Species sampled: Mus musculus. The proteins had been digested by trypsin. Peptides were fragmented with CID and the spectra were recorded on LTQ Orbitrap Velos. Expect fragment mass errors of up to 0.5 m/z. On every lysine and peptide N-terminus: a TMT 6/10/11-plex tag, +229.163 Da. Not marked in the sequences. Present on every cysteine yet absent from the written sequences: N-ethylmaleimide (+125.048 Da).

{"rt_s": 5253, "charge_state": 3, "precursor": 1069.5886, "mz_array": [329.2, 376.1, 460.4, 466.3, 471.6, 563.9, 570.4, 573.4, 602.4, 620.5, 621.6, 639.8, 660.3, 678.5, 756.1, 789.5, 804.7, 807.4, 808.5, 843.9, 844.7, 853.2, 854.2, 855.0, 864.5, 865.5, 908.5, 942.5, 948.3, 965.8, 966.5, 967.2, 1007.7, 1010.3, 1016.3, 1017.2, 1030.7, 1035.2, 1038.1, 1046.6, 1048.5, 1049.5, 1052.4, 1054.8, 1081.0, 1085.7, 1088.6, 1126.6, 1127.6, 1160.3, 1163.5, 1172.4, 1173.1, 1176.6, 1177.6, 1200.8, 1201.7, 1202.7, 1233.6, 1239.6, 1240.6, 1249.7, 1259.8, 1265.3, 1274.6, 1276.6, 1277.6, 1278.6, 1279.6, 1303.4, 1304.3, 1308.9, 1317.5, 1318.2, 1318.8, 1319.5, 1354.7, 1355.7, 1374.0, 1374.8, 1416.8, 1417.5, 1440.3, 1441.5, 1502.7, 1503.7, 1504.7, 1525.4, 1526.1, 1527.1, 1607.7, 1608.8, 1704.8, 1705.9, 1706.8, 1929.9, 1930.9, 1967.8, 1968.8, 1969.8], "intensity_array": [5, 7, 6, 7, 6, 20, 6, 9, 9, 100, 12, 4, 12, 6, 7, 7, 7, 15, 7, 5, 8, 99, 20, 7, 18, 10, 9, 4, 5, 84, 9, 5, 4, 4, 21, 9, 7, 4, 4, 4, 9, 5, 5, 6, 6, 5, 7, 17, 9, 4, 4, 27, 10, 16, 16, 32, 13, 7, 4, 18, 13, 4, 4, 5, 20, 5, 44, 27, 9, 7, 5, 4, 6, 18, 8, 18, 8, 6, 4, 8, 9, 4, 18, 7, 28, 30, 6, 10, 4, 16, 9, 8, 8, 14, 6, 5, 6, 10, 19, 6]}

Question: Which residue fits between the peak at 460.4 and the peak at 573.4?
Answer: The separation is 113.0, consistent with leucine or isoleucine (L/I) at residue mass 113.1.

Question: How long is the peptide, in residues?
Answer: Residues: 27.

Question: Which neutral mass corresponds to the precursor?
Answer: With 1.00728 as the proton mass, (m/z − 1.00728) × 3 = 3205.744 Da.

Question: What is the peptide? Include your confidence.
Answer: VMLSFGPSGATPQPPGVDLPSPSRPEK
Conf.: 0.99
Next best: n/a

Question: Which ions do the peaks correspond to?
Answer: 620.5 y9^2 | 853.2 y14^2 | 965.8 y16^2 | 1277.6 b11 | 1200.8 y22^2 | 1503.7 b13+i | 1502.7 b13 | 1278.6 b11+i | 1016.3 y17^2 | 1274.6 y23^2 | 563.9 y8^2 | 864.5 b6 | 1318.2 y24^2 | 1239.6 y9 | 1126.6 y8 | 1176.6 b10 | 807.4 b5 | 1240.6 y9+i | 660.3 b4 | 1967.8 b18 | 865.5 b6+i | 1048.5 b8 | 908.5 y15-NH3^2 or y15-H2O^2 | 602.4 y3 | 573.4 b3 | 1607.7 y13 | 1127.6 y8+i | 1354.7 y10 | 1608.8 y13+i | 1704.8 y14 | 804.7 y13^2 | 808.5 b5+i | 789.5 b5-H2O | 376.1 y1 | 1355.7 y10+i | 460.4 b2 | 1930.9 y16+i | 329.2 b1 | 1929.9 y16 | 1049.5 b8+i | 942.5 y6

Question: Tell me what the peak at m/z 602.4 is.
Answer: The peak at m/z 602.4 comes from y3, that is, the last 3 residues (PEK), charge 1+.